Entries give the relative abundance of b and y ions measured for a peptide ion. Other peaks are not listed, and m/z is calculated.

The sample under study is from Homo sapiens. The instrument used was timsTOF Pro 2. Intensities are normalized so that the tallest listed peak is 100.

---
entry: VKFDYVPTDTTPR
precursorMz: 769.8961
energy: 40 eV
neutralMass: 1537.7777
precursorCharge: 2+
mass_to_charge: [375.239, 787.394, 886.463, 1311.622, 752.398, 474.267, 653.329, 373.219, 490.266]
ab: [100, 57, 52, 51, 41, 29, 24, 19, 11]
ann: ["b3", "y7", "y8", "y11", "b6", "y4", "b5", "y3", "b4"]

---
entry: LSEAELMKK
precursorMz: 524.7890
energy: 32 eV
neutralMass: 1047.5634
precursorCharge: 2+
mass_to_charge: [406.248, 848.455, 719.412, 201.123, 530.246, 519.332, 648.375, 330.166, 275.208, 401.203, 643.330, 935.487]
ab: [100, 77, 73, 56, 56, 52, 46, 44, 43, 43, 30, 12]
ann: ["y3", "y7", "y6", "b2", "b5", "y4", "y5", "b3", "y2", "b4", "b6", "y8"]

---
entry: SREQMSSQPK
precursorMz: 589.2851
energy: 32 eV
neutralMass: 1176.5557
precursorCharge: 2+
mass_to_charge: [934.405, 632.282, 372.224, 244.140, 373.183, 244.166, 501.242, 806.346, 719.314, 934.430, 546.288]
ab: [100, 81, 70, 47, 37, 35, 33, 33, 14, 14, 13]
ann: ["b8", "b5", "y3", "b2", "b3", "y2", "b4", "b7", "b6", "y8", "y5"]